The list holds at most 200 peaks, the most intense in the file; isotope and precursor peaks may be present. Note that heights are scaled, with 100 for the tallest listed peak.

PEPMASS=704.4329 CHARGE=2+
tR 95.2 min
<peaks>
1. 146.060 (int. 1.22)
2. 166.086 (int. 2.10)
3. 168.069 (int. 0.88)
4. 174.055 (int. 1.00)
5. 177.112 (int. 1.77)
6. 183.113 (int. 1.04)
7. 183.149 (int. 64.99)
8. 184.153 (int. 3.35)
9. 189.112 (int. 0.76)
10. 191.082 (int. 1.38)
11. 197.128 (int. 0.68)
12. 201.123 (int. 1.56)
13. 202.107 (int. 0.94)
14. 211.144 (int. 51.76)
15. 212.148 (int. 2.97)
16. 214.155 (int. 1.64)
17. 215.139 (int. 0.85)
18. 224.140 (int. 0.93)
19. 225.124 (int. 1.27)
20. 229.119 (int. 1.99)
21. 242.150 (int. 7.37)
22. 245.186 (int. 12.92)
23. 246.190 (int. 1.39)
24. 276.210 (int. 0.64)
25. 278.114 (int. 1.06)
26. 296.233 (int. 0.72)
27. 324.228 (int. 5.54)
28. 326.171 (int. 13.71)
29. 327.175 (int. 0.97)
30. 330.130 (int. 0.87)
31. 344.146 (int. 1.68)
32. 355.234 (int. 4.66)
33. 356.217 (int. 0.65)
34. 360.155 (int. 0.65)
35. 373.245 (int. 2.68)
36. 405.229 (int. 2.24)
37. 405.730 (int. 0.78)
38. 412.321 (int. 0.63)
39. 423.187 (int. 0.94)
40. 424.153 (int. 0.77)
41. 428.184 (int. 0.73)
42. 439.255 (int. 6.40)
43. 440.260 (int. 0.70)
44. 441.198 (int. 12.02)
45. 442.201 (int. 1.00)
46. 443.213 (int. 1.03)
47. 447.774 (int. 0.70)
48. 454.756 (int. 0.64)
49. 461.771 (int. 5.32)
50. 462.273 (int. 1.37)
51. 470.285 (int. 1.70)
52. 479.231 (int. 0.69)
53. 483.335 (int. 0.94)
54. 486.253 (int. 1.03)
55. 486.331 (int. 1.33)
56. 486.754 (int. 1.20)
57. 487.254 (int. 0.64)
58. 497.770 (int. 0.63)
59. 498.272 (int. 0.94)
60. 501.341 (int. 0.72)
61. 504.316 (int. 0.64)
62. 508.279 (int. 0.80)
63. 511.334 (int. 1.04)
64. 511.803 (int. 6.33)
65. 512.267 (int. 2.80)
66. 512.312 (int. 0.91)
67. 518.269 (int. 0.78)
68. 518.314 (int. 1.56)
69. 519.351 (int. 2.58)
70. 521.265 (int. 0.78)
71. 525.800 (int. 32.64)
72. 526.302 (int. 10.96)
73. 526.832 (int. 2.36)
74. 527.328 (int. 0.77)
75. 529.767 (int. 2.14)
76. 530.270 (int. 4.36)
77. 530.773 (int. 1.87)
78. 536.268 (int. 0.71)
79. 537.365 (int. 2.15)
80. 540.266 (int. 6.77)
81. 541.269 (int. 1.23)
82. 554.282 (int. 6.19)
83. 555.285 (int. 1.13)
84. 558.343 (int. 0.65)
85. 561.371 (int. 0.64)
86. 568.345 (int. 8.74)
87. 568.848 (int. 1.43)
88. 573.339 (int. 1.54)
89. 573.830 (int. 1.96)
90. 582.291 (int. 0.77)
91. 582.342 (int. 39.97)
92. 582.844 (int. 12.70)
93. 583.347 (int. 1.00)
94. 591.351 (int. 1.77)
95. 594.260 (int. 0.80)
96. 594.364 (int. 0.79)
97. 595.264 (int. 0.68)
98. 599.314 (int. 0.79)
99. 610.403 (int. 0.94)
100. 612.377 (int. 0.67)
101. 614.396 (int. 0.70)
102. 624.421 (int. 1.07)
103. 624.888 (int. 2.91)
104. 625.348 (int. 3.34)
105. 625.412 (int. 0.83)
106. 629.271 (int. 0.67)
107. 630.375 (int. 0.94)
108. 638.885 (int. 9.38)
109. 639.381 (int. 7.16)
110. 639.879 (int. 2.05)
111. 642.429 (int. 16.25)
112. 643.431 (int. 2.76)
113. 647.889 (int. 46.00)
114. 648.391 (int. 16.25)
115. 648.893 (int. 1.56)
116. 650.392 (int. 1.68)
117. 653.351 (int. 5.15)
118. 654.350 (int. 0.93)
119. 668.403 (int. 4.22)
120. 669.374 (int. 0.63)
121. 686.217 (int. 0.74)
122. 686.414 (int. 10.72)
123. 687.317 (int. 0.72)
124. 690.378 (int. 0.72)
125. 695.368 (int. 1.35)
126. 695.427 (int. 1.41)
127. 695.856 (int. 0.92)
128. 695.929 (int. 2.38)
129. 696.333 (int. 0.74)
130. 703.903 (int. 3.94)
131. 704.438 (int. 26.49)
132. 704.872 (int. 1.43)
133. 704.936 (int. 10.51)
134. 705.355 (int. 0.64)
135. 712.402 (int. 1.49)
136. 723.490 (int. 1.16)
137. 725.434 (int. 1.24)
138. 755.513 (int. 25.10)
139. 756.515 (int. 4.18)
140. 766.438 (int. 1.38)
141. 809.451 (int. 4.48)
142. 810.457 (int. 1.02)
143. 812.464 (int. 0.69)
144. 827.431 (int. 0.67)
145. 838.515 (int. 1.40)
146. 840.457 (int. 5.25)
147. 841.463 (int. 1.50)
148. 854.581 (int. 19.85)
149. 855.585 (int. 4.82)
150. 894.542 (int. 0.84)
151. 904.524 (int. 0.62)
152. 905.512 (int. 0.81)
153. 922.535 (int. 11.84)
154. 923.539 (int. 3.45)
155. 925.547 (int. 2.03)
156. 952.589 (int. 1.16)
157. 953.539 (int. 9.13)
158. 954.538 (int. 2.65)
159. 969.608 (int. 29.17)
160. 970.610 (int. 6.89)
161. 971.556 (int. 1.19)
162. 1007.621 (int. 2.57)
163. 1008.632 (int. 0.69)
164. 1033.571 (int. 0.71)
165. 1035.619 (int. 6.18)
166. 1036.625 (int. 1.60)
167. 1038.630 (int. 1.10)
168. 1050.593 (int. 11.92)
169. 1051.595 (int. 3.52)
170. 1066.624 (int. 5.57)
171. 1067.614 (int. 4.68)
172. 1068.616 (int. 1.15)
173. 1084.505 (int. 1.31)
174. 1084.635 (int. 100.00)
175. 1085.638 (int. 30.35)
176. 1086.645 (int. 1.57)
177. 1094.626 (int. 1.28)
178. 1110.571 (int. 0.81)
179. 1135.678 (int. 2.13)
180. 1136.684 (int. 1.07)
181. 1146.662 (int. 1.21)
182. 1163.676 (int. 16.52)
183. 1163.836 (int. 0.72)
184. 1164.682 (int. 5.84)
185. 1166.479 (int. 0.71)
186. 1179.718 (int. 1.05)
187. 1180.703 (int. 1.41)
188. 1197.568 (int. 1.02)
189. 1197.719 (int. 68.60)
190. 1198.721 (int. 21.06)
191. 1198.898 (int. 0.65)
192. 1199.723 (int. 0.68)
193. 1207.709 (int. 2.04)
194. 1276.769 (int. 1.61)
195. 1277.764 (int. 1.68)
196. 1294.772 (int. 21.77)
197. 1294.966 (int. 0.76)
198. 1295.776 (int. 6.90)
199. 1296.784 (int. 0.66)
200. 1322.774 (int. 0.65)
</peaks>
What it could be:
1. LPIDDVLRIQLL (prob. 0.99)
Formula: C65H114N16O18 | Backbone bonds with an ion: 11 of 11 | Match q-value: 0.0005 | Protein match: Protein cereblon (CRBN, Q96SW2) | Protein's organism: Homo sapiens | Neutral mass: 1406.851 Da | Residues the ladder does not order: none
Fragment annotation: 183.149 (a2) | 184.153 (a2+i) | 201.123 (internal ID-28) | 211.144 (b2) | 212.148 (b2+i) | 214.155 (internal IQ-28) | 229.119 (internal ID) | 242.150 (internal IQ) | 245.186 (y2) | 246.190 (y2+i) | 296.233 (a3) | 324.228 (b3) | 326.171 (internal PID) | 327.175 (internal PID+i) | 330.130 (internal DDV) | 344.146 (internal IDD) | 355.234 (y3-18) | 356.217 (y3-17) | 373.245 (y3) | 439.255 (b4) | 440.260 (b4+i) | 441.198 (internal PIDD) | 442.201 (internal PIDD+i) | 443.213 (internal IDDV) | 461.771 (b8^2) | 462.273 (b8^2+i) | 486.331 (y4) | 511.334 (internal LRIQ) | 518.314 (b9^2) | 536.268 (b5-18) | 540.266 (internal PIDDV) | 541.269 (internal PIDDV+i) | 554.282 (b5) | 555.285 (b5+i) | 573.339 (b10-18^2) | 573.830 (b10-17^2) | 582.342 (b10^2) | 582.844 (b10^2+i) | 583.347 (b10^2+2i) | 630.375 (b11-17^2) | 638.885 (b11^2) | 642.429 (y5) | 643.431 (y5+i) | 647.889 (y11^2) | 648.391 (y11^2+i) | 648.893 (y11^2+2i) | 653.351 (b6) | 654.350 (b6+i) | 695.427 (precursor-18^2) | 695.929 (precursor-18^2+i) | 755.513 (y6) | 756.515 (y6+i) | 766.438 (b7) | 854.581 (y7) | 855.585 (y7+i) | 894.542 (a8) | 904.524 (b8-18) | 905.512 (b8-17) | 922.535 (b8) | 923.539 (b8+i) | 952.589 (y8-17) | 969.608 (y8) | 970.610 (y8+i) | 1007.621 (a9) | 1008.632 (a9+i) | 1035.619 (b9) | 1036.625 (b9+i) | 1066.624 (y9-18) | 1067.614 (y9-17) | 1068.616 (y9-17+i) | 1084.635 (y9) | 1085.638 (y9+i) | 1086.645 (y9+2i) | 1135.678 (a10) | 1136.684 (a10+i) | 1146.662 (b10-17) | 1163.676 (b10) | 1164.682 (b10+i) | 1179.718 (y10-18) | 1180.703 (y10-17) | 1197.719 (y10) | 1198.721 (y10+i) | 1199.723 (y10+2i) | 1276.769 (b11) | 1277.764 (b11+i) | 1294.772 (y11) | 1295.776 (y11+i) | 1296.784 (y11+2i)

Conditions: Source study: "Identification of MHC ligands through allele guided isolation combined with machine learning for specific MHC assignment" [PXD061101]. Species of origin: Homo sapiens. W6/32 immunoprecipitation of MHC class I from CHAPS lysates, TFA elution, split onto C18 Sep-Pak with 5/20/35/50% ACN or sequential elution, C18 desalting; nanoLC (EASY-nLC 1200, C18-AQ, 44 min) on Orbitrap Exploris 480 / Q Exactive, DDA. Sample conditions: strain: LP-1; material: cell line MHC class I immunopeptides; extract: 35% acetonitrile C18 elution. Digestion: none; peptides measured without protease treatment. Spectra were acquired by HCD fragmentation.